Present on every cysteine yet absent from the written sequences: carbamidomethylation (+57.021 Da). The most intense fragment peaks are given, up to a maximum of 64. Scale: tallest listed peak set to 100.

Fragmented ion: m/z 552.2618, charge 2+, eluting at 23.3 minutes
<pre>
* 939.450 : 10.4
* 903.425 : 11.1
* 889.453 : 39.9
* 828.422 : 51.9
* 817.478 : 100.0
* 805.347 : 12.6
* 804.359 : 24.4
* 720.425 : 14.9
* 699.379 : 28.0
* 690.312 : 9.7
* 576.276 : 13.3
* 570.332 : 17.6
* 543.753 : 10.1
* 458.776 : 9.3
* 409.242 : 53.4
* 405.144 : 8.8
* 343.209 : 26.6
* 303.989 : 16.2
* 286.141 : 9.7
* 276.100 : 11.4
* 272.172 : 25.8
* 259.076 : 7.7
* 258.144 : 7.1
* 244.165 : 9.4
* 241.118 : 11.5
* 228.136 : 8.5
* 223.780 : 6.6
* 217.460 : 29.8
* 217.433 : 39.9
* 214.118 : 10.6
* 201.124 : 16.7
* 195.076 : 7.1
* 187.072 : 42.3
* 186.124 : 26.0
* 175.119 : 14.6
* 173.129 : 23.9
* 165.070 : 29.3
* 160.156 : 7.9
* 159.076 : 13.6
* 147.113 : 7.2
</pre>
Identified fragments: y(1) (175.12) | b(2)-NH3 (259.08) | y(2) (272.17) | b(2) (276.10) | y(3) (343.21) | b(3) (405.14) | p-NH3^2 (543.75) | y(5) (570.33) | y(6) (699.38) | y(7) (828.42) | y(8)-NH3 (939.45)
Top candidate: M[Oxidation]QEENLAPR (prob. 99%)
PTMs: oxidation on M1
Formula: C44H74N14O17S
Calculated monoisotopic mass: 1102.5077 Da
Mass error: +1.2 ppm
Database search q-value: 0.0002
Protein match: Leucine-rich PPR motif-containing protein, mitochondrial (lrpprc, A0A8N1TT16)
Residues: 1008-1016
Taxon: Danio rerio
Measured neutral mass: 1102.509 Da
Residues the ladder does not order: M1-Q2, N5-L6

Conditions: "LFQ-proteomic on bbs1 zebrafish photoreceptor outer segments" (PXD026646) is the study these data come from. The sample was obtained from Danio rerio. Sample details: material: photoreceptor outer segments (retina); genotype: bbs1 knockout; time: adult, 5 months; extract: sucrose gradient enriched outer segments. Protein cleavage by trypsin. Acquired on Q Exactive HF with HCD.